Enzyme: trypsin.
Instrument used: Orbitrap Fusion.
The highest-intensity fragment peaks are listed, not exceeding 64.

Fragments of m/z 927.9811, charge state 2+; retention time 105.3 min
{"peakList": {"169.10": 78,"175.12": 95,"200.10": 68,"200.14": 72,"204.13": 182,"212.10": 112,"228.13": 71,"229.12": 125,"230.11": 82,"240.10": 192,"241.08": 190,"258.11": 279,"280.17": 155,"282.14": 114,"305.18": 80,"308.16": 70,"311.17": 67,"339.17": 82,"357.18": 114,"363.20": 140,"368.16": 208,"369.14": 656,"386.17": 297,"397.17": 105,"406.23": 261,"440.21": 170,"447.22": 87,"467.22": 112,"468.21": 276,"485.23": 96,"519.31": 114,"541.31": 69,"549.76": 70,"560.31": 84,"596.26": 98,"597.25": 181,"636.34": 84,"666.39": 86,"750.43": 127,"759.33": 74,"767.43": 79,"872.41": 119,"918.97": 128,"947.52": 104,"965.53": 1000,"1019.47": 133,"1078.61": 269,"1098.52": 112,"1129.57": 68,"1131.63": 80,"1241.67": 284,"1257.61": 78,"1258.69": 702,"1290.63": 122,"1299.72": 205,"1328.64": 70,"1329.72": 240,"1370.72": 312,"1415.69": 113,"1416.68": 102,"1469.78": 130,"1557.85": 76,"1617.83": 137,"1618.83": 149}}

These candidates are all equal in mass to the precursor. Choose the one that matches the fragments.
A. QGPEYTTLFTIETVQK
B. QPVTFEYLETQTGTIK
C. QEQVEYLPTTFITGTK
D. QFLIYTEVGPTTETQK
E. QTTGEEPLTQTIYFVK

Result: C, QEQVEYLPTTFITGTK. Matched b and y ions by option: 2 for A, 1 for B, 13 for C, 0 for D and 1 for E.

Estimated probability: 99%
Matched peaks:
| m/z | ion |
|---|---|
| 305.18 | y3+ |
| 406.23 | y4+ |
| 519.31 | y5+ |
| 666.39 | y6+ |
| 767.43 | y7+ |
| 965.53 | y9+ |
| 1078.61 | y10+ |
| 1241.67 | y11+ |
| 1370.72 | y12+ |
| 1469.78 | y13+ |
| 258.11 | b2+ |
| 386.17 | b3+ |
| 485.23 | b4+ |
| 947.52 | y9-H2O+ |
| 240.10 | b2-H2O+ |
| 241.08 | b2-NH3+ |
| 368.16 | b3-H2O+ |
| 369.14 | b3-NH3+ |
| 467.22 | b4-H2O+ |
| 468.21 | b4-NH3+ |
| 596.26 | b5-H2O+ |
| 597.25 | b5-NH3+ |
| 759.33 | b6-H2O+ |
| 872.41 | b7-H2O+ |
| 230.11 | a2+ |
| 918.97 | parent-H2O++ |
| 200.14 | int. QV-CO |
| 228.13 | int. QV |
| 229.12 | int. VE |
| 339.17 | int. EQV-H2O |
| 357.18 | int. EQV |
| 447.22 | int. PTTF |
| 560.31 | int. PTTFI |